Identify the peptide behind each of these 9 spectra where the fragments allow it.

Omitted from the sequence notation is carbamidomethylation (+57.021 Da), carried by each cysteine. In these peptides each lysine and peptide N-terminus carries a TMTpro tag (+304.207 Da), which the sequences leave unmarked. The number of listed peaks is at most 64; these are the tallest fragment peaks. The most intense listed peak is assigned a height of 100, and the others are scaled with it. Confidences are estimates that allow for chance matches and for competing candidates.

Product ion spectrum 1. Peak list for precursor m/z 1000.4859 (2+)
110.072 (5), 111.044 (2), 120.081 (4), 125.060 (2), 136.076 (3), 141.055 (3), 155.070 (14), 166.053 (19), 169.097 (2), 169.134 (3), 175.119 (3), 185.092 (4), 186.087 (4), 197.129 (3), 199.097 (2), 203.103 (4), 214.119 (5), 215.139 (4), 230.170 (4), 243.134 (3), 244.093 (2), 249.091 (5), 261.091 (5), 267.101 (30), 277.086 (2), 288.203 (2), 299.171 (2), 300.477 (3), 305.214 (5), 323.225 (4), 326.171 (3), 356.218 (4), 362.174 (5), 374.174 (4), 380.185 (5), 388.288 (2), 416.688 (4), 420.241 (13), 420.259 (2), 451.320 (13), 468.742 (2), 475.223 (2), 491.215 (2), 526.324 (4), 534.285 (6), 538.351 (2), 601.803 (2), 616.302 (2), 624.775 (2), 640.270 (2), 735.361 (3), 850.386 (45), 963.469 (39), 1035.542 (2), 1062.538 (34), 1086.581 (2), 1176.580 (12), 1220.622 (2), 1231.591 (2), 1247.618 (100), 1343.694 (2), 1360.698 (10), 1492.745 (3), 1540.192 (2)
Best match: N(+0.98)NSNDIVNAIMELTM(+15.99) (very strong)
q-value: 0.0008; Taxon: Python bivittatus; Precursor neutral mass: 1998.957 Da; Order not shown by the fragments: S3-N4, M11-E12
Fragment matches: y(1) (166.05), NA internal (186.09), LT-H2O internal (197.13), y(2)-CH4SO (203.10), VN internal (214.12), LT internal (215.14), EL internal (243.13), y(2)-H2O (249.09), ME internal (261.09), y(2) (267.10), NAI internal (299.17), tag ion (305.21), y(3)-H2O (362.17), IME internal (374.17), y(3) (380.19), b(1) (420.24), MELT internal (475.22), y(4)-H2O (491.22), b(2) (534.29), y(5) (640.27), b(4) (735.36), b(5) (850.39), b(6) (963.47), b(7) (1062.54), y(10)-CH4SO (1086.58), b(8) (1176.58), b(9) (1247.62), b(10) (1360.70)

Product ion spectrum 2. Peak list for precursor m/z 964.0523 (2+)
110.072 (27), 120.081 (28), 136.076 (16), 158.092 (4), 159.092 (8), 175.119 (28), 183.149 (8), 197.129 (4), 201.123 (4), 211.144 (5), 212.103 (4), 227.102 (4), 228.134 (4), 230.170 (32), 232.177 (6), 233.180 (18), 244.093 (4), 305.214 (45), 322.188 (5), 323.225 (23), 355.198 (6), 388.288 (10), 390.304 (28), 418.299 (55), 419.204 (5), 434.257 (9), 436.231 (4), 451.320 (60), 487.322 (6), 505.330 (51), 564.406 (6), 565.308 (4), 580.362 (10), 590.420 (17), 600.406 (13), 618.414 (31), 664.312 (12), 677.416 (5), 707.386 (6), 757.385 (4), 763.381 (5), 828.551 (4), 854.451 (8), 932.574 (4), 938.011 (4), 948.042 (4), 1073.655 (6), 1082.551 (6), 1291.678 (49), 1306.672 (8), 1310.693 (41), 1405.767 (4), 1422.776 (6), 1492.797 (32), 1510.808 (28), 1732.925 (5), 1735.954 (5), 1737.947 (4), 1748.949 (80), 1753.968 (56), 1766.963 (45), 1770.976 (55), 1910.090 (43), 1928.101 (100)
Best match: ISLP(+15.99)IQTFSAINFR (weak)
Precursor neutral mass: 1926.090 Da
Fragment matches: imm(F) (120.08), y(1)-NH3 (158.09), y(1) (175.12), tag ion (305.21), y(2) (322.19), P(+15.99)IQ internal (355.20), a(1) (390.30), b(1) (418.30), y(3)-NH3 (419.20), y(3) (436.23), b(2)-H2O (487.32), b(2) (505.33), a(3) (590.42), b(3)-H2O (600.41), b(3) (618.41), y(6) (707.39), y(7) (854.45), b(7) (1073.66), y(11)-H2O (1291.68), y(12) (1422.78), b(13)-NH3 (1735.95)

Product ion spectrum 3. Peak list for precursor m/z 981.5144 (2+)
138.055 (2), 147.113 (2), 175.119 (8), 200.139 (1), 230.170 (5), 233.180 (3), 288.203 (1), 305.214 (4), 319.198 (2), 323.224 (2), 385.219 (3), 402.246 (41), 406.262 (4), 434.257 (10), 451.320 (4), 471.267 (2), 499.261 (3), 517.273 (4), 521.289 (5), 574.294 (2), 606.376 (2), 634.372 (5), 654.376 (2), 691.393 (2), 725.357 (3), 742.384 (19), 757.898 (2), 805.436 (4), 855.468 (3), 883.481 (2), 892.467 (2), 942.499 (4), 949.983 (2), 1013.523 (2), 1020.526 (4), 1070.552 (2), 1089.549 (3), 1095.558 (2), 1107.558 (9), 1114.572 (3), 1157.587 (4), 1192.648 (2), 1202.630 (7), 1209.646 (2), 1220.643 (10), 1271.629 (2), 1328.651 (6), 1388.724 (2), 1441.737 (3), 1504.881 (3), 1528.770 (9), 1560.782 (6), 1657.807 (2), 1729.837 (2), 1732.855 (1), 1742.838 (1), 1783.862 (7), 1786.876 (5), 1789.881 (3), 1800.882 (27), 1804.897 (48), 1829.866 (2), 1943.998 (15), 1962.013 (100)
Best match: ESLGNSQSLPAGN(+0.98)NIR (very strong)
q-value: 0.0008; Taxon: Python bivittatus; Precursor neutral mass: 1961.014 Da; Order not shown by the fragments: P10-A11
Fragment matches: y(1) (175.12), y(2) (288.20), tag ion (305.21), y(3)-NH3 (385.22), y(3) (402.25), a(1) (406.26), b(1) (434.26), y(4)-H2O (499.26), y(4) (517.27), b(2) (521.29), y(5) (574.29), a(3) (606.38), b(3) (634.37), b(4) (691.39), y(7)-NH3 (725.36), y(7) (742.38), b(5) (805.44), y(8) (855.47), b(6) (892.47), y(9) (942.50), b(7) (1020.53), y(10) (1070.55), b(8)-H2O (1089.55), b(8) (1107.56), y(11) (1157.59), a(9) (1192.65), b(9)-H2O (1202.63), b(9) (1220.64), y(12) (1271.63), y(13) (1328.65), b(11) (1388.72), y(14) (1441.74), y(15) (1528.77), b(13) (1560.78), b(14)-NH3 (1657.81), p (1962.01)

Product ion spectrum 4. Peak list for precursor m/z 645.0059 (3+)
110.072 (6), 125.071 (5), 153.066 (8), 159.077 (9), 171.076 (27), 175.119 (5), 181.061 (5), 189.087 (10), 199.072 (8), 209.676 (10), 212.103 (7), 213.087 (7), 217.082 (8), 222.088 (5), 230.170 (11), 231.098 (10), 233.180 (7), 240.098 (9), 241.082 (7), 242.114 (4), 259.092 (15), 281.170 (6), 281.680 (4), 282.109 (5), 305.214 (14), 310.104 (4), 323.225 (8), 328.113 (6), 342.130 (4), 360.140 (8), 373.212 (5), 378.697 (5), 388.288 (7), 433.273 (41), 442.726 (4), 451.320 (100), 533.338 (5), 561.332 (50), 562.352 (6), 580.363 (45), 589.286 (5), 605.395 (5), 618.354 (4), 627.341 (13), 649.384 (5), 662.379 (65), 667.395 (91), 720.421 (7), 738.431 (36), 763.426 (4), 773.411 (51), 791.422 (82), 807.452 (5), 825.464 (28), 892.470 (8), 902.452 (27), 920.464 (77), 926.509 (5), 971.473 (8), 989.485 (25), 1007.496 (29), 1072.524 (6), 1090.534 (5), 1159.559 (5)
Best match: QQTEESTSASEK (very strong)
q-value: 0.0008; Taxon: Python bivittatus; Precursor neutral mass: 1931.996 Da; Order not shown by the fragments: none
Fragment matches: SA internal (159.08), ST-H2O internal (171.08), ST internal (189.09), ES-H2O internal (199.07), TE-H2O internal (213.09), ES internal (217.08), TE internal (231.10), EE-H2O internal (241.08), EE internal (259.09), y(2)-H2O++ (281.68), tag ion (305.21), TEE-H2O internal (342.13), TEE internal (360.14), b(1) (433.27), y(1) (451.32), a(2) (533.34), b(2) (561.33), y(2)-H2O (562.35), y(2) (580.36), y(3)-H2O (649.38), b(3) (662.38), y(3) (667.40), y(4)-H2O (720.42), y(4) (738.43), a(4) (763.43), b(4)-H2O (773.41), b(4) (791.42), y(5)-H2O (807.45), y(5) (825.46), a(5) (892.47), b(5)-H2O (902.45), b(5) (920.46), y(6) (926.51), b(6)-H2O (989.49), b(6) (1007.50), b(7)-H2O (1090.53)

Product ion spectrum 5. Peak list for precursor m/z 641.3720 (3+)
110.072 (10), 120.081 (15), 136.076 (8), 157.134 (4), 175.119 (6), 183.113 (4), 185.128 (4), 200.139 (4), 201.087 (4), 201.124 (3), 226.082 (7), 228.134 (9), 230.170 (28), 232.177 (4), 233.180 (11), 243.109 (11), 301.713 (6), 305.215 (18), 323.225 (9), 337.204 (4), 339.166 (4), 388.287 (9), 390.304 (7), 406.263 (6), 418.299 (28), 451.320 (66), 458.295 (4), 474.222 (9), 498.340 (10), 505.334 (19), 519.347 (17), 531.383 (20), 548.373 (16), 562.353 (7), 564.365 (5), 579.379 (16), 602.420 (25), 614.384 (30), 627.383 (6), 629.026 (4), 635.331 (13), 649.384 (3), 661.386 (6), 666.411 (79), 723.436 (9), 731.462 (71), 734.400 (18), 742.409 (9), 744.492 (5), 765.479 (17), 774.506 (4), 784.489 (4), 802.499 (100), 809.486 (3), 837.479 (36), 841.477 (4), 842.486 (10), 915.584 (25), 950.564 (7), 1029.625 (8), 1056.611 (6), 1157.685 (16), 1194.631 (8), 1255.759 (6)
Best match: TIFGNIEDIYK isolated at M+1 (very strong)
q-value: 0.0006; Precursor neutral mass: 1921.094 Da (M+1 peak); Order not shown by the fragments: E7-D8
Fragment matches: imm(F) (120.08), imm(Y) (136.08), tag ion (305.22), b(1) (406.26), y(1) (451.32), b(2) (519.35), y(2) (614.38), b(3) (666.41), b(4) (723.44), a(5) (809.49), b(5) (837.48), b(6) (950.56), b(8) (1194.63)

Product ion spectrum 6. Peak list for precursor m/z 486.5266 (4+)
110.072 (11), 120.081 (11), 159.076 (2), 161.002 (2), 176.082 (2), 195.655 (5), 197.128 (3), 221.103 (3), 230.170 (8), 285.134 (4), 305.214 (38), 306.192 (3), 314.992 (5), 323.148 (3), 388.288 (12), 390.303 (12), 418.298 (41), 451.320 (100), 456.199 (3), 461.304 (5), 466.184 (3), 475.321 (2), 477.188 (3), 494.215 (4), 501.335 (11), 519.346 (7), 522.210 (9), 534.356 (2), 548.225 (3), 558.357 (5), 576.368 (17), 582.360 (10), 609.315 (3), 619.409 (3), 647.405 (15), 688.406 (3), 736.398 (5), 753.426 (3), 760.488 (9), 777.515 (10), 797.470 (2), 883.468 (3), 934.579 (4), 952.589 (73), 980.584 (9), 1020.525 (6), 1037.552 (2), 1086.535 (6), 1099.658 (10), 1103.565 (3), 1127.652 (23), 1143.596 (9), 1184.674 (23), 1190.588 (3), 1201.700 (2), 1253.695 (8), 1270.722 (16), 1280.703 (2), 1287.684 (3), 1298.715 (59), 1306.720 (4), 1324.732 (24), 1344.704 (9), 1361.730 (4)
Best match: IVGSIMHFGNMK isolated at M+1 (weak)
Precursor neutral mass: 1942.077 Da (M+1 peak)
Fragment matches: imm(H) (110.07), imm(F) (120.08), tag ion (305.21), a(1) (390.30), b(1) (418.30), y(1) (451.32), HFGN internal (456.20), y(2) (582.36), y(4)-NH3 (736.40), y(4) (753.43), y(5)-NH3 (883.47), y(6)-NH3 (1020.53), y(6) (1037.55)

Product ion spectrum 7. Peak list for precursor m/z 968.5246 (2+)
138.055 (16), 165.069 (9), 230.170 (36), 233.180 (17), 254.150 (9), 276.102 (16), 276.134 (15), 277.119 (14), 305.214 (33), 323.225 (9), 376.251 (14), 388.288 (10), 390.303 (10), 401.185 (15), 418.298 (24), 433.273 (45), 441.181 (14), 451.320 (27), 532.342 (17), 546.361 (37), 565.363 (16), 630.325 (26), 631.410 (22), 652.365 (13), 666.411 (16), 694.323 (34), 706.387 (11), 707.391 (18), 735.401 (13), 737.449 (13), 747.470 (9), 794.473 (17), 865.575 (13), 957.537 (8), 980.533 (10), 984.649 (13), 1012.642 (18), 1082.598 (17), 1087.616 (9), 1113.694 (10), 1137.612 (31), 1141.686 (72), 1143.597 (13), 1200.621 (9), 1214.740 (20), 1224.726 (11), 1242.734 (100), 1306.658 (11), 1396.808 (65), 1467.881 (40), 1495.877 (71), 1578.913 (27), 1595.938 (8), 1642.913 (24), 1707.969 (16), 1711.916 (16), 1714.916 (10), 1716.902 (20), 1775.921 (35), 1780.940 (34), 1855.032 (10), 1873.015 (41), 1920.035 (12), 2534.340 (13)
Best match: QKFETPGVM(+15.99)QF (very strong)
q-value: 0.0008; Taxon: Python bivittatus; Precursor neutral mass: 1935.035 Da; Order not shown by the fragments: P6-G7, Q10-F11
Fragment matches: PGV internal (254.15), y(2)-H2O (276.13), y(2)-NH3 (277.12), tag ion (305.21), PGVM(+15.99) internal (401.19), b(1) (433.27), y(3) (441.18), y(6)-CH4SO (630.33), y(6) (694.32), b(2) (865.58), a(3) (984.65), b(3) (1012.64), a(4) (1113.69), b(4) (1141.69), a(5) (1214.74), b(5)-H2O (1224.73), b(5) (1242.73), b(7) (1396.81), a(8) (1467.88), b(8) (1495.88), b(9)-CH4SO (1578.91), b(9) (1642.91)

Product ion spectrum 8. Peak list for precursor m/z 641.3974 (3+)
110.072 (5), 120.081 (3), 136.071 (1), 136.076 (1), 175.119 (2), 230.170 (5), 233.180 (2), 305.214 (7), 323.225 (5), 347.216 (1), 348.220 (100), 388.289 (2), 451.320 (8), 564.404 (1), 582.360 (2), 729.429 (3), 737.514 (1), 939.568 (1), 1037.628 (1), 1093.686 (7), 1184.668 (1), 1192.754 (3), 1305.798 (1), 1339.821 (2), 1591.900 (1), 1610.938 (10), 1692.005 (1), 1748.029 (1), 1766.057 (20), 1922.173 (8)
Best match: KLQDVFMK isolated at M+1 (very strong)
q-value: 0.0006; Taxon: Python bivittatus; Precursor neutral mass: 1921.170 Da (M+1 peak); Order not shown by the fragments: L2-D4
Fragment matches: imm(F) (120.08), tag ion (305.21), y(1) (451.32), y(2) (582.36), y(3) (729.43), b(1) (737.51), b(4) (1093.69), y(7) (1184.67), b(5) (1192.75), b(6) (1339.82)

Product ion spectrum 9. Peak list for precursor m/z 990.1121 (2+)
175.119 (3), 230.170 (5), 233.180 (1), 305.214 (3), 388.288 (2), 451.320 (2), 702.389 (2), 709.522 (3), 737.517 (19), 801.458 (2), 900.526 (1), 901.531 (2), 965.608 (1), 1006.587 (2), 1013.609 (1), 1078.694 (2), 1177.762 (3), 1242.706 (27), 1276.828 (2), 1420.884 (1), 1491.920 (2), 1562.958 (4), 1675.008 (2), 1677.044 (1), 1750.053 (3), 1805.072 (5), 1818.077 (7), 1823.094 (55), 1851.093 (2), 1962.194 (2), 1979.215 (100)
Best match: KPMIVVGSAALQR isolated at M+1 (very strong)
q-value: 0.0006; Taxon: Python bivittatus; Precursor neutral mass: 1978.210 Da (M+1 peak); Order not shown by the fragments: P2-M3, G7-S8, L11-Q12
Fragment matches: y(1) (175.12), tag ion (305.21), y(7) (702.39), a(1) (709.52), b(1) (737.52), y(8) (801.46), y(9) (900.53), y(9) 13C (901.53), b(3) (965.61), y(10) (1013.61), b(4) (1078.69), b(5) (1177.76), b(6) (1276.83), b(8) (1420.88), b(9) (1491.92), b(10) (1562.96)

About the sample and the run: organism=Python bivittatus. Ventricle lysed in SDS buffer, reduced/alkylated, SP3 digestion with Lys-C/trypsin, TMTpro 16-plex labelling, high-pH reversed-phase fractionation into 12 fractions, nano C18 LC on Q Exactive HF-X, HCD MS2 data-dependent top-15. The proteins were cleaved with trypsin. Source instrument: Q Exactive HF-X. Fragments with a clear isotope pattern were recalculated as singly charged ions.